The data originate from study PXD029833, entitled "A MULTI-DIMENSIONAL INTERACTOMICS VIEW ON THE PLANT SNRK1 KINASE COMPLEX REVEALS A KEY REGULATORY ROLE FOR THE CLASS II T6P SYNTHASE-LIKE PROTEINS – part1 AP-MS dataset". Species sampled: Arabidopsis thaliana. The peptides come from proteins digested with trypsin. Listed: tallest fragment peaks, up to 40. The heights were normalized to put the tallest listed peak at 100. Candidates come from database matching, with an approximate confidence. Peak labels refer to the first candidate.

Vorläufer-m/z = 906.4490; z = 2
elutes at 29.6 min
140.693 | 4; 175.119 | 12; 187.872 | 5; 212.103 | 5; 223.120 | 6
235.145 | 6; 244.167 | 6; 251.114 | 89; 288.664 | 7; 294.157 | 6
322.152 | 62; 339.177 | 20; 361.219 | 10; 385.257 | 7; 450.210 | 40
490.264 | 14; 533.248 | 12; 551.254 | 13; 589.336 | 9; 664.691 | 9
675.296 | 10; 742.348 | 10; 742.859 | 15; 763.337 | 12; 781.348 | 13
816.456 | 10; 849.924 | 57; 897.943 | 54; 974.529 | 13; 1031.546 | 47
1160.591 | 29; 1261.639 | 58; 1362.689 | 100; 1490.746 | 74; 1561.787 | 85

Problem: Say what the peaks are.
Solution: 1362.689: y13+ | 251.114: b2+ | 1561.787: y15+ | 1490.746: y14+ | 322.152: b3+ | 1261.639: y12+ | 849.924: y16++ | 897.943: precursor-NH3++ | 1031.546: y10+ | 450.210: b4+ | 1160.591: y11+ | 490.264: y4+ | 551.254: b5+ | 974.529: y9+ | 781.348: b7+ | 533.248: b5-H2O+ | 763.337: b7-H2O+ | 175.119: y1+ | 816.456: y7+ | 361.219: y3+ | 589.336: y5+ | 294.157: a3+ | 223.120: a2+

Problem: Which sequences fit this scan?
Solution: [Acetyl]-AHAQTTEGASQVVESVR (very strong)

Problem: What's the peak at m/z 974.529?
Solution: It is y9+ at m/z 974.529: the last 9 residues (ASQVVESVR), charge 1+.

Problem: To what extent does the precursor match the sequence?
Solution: m/z calculated: 906.4478. Resulting error: +1.4 ppm.